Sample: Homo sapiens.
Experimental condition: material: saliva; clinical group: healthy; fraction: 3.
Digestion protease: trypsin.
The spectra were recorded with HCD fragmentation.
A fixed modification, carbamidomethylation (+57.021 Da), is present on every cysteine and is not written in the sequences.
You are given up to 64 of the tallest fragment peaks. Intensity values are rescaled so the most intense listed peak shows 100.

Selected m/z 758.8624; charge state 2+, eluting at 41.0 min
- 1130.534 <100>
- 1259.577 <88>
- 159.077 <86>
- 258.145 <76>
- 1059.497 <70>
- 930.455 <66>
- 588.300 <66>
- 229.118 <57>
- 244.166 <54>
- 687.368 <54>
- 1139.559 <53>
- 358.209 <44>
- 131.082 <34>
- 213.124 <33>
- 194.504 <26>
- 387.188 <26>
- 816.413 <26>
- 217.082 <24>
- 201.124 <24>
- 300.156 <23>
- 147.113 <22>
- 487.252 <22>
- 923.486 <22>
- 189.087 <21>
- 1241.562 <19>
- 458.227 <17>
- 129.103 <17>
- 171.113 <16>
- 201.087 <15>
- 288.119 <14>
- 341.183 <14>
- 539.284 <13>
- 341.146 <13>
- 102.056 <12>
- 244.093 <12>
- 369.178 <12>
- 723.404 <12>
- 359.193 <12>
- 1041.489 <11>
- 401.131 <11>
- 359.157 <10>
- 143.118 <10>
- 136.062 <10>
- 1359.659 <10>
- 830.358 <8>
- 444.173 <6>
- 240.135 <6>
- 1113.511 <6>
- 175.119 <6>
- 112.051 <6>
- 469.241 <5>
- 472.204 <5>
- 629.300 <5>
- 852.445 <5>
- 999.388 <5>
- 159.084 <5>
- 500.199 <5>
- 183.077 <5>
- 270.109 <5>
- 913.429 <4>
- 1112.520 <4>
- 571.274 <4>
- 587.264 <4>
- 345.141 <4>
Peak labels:
147.11	y1 +K
244.17	y2 +P
358.21	y3 +N
487.25	y4 +E
588.30	y5 +T
687.37	y6 +V
816.41	y7 +E
930.46	y8 +N
1059.50	y9 +Q[Deamidated]
1130.53	y10 +A
1259.58	y11 +E
159.08	b2 +SA
258.15	b3 +V
387.19	b4 +E
458.23	b5 +A
587.26	b6 +Q[Deamidated]
830.36	b8 +NE
129.10	y1-H2O
341.18	y3-NH3
469.24	y4-H2O
571.27	y5-NH3
913.43	y8-NH3
1041.49	y9-H2O
1112.52	y10-H2O
1113.51	y10-NH3
1241.56	y11-H2O
240.14	b3-H2O
369.18	b4-H2O
131.08	a2
359.19	a4
143.12	int(AV-CO)
171.11	int(AV)
183.08	int(EA-H2O)
201.09	int(EA)
201.12	int(VT)
229.12	int(VE)
244.09	int(Q[Deamidated]N)
300.16	int(AVE)
341.15	int(ENP)
345.14	int(TEN)
444.17	int(EAQ[Deamidated]N)
472.20	int(Q[Deamidated]NEV)
102.06	E immonium
Peptide candidates:
1. SAVEAQ[Deamidated]NEVTENPK (0.99)
Modifications: deamidation on Q6; Molecular formula: C62H101N17O27; Calculated monoisotopic mass: 1515.7053 Da; Mass error: +3.3 ppm; Share of listed intensity explained: 80%; Bonds covered: 12 of 13; Taxon: Homo sapiens; Neutral mass: 1515.710 Da